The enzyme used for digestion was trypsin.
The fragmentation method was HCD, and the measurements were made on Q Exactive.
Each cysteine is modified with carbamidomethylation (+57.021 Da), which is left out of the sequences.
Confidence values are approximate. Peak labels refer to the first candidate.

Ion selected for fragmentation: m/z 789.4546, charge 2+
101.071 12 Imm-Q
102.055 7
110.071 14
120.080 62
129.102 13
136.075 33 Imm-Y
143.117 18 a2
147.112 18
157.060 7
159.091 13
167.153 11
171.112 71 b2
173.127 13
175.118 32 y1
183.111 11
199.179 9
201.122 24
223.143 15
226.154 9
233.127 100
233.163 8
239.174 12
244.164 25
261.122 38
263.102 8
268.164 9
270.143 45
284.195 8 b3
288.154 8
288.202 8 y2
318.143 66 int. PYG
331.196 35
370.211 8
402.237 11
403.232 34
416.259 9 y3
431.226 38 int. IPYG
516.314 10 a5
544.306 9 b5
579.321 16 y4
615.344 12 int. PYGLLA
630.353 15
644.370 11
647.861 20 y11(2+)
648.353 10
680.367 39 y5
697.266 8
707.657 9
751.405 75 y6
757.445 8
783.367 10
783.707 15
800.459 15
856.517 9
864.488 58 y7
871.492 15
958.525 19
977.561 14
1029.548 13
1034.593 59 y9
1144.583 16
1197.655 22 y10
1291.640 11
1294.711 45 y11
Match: VAIPYGLLATYQLR (0.99)
Elemental formula: C75H120N18O19; Share of listed intensity explained: 46%; Backbone bonds with an ion: 11 of 13; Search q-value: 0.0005; Measured neutral mass: 1576.895 Da; Order not shown by the fragments: V1-A2, G6-L7